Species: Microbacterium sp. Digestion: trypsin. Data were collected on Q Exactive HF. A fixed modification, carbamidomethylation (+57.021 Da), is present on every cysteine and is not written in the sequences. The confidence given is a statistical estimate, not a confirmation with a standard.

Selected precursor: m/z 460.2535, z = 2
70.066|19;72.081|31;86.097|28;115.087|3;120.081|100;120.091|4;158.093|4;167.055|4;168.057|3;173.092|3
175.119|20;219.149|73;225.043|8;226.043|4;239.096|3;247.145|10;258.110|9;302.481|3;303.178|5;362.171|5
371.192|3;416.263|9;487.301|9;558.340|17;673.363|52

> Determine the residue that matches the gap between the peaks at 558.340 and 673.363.
Taking the difference yields 115.023, in agreement with aspartate (D), residue mass 115.027.

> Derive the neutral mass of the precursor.
Take the m/z, subtract 1.00728, multiply what remains by 2, and you get 918.492 Da.

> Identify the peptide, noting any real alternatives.
FVDAALAGR (99%)

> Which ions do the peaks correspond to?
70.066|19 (?);72.081|31 (imm(V));86.097|28 (imm(L/I));115.087|3 (?);120.081|100 (imm(F));120.091|4 (?);158.093|4 (y1-NH3);167.055|4 (?);168.057|3 (?);173.092|3 (?)
175.119|20 (y1);219.149|73 (a2);225.043|8 (?);226.043|4 (?);239.096|3 (?);247.145|10 (b2);258.110|9 (internal DAA);302.481|3 (?);303.178|5 (y3);362.171|5 (b3)
371.192|3 (internal DAAL);416.263|9 (y4);487.301|9 (y5);558.340|17 (y6);673.363|52 (y7)

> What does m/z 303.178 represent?
The signal at m/z 303.178 is annotated y3: the last 3 residues (AGR), charge 1+.

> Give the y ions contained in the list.
y1, y3, y4, y5, y6 and y7.

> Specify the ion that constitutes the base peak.
m/z 120.081: imm(F), the immonium ion of phenylalanine.